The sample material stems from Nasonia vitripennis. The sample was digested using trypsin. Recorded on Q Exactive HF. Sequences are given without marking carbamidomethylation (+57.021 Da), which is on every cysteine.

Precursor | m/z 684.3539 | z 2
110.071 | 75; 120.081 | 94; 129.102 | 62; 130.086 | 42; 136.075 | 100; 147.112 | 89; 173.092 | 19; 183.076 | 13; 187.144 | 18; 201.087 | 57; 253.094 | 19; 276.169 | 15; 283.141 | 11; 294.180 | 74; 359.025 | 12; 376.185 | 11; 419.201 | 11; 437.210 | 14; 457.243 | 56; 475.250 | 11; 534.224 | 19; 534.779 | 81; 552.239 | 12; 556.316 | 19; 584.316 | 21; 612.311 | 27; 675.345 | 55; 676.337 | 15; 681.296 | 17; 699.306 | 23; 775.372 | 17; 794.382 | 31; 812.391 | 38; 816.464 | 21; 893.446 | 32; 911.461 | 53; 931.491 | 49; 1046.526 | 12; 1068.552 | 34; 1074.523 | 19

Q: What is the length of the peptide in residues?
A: 11 residues.

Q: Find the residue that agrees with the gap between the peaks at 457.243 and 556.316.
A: The residue matching the gap of 99.073 is valine (V), residue mass 99.068.

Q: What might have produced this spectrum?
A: EAVHDFLVYFK, near certain, 99%

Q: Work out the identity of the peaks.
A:
- imm(H), 110.071
- imm(F), 120.081
- y1-H2O, 129.102
- y1-NH3, 130.086
- imm(Y), 136.075
- y1, 147.112
- a2, 173.092
- b2-H2O, 183.076
- b2, 201.087
- int HD, 253.094
- y2-H2O, 276.169
- y2, 294.180
- int DFL, 376.185
- b4-H2O, 419.201
- b4, 437.210
- y3, 457.243
- int DFLV, 475.250
- b5-H2O, 534.224
- y8^2, 534.779
- b5, 552.239
- y4, 556.316
- y9^2, 584.316
- parent-H2O^2, 675.345
- b6-H2O, 681.296
- b6, 699.306
- b7-H2O, 794.382
- b7, 812.391
- y6, 816.464
- b8-H2O, 893.446
- b8, 911.461
- y7, 931.491
- a9, 1046.526
- y8, 1068.552
- b9, 1074.523

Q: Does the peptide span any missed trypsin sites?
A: No missed cleavages.

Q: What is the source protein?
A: Uncharacterized protein (100118531, A0A7M6UVR8), residues 77 to 87 (other genes whose proteins hold it: 1).

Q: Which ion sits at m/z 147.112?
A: The ion observed at m/z 147.112 is y1. It represents the last residue (K), charge 1+.